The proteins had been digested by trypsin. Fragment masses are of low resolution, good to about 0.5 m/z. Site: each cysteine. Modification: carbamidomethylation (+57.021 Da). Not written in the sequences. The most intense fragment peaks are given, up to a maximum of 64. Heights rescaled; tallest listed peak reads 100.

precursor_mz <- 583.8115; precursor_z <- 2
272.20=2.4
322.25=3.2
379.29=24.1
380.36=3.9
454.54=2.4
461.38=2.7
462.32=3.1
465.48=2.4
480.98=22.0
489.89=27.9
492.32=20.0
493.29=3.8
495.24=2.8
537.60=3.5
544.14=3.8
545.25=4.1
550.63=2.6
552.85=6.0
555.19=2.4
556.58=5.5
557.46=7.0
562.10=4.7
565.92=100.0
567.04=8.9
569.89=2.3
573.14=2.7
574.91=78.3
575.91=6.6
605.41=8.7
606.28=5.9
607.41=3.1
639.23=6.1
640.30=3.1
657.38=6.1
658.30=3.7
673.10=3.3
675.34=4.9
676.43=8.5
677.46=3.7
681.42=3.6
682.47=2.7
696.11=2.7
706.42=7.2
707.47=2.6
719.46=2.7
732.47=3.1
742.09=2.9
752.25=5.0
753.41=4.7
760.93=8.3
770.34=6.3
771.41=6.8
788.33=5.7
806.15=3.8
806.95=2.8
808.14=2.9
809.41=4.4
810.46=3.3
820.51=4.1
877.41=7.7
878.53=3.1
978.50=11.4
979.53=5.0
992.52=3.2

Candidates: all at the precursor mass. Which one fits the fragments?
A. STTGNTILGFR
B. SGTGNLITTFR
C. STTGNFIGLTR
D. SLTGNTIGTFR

A

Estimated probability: 99%
Assignments:
mz,ion
574.91,p-H2O++
489.89,y9++
379.29,y3+
480.98,y9-H2O++
492.32,y4+
978.50,y9+
605.41,y5+
877.41,y8+
706.42,y6+
771.41,b8-NH3+
770.34,b8-H2O+
657.38,b7-H2O+
788.33,b8+
979.53,y9+ iso1
675.34,b7+
820.51,y7+
545.25,b6-NH3+
380.36,y3+ iso1
493.29,y4+ iso1
544.14,b6-H2O+
992.52,b10+
322.25,y2+
878.53,y8+ iso1
707.47,y6+ iso1
272.20,b3-H2O+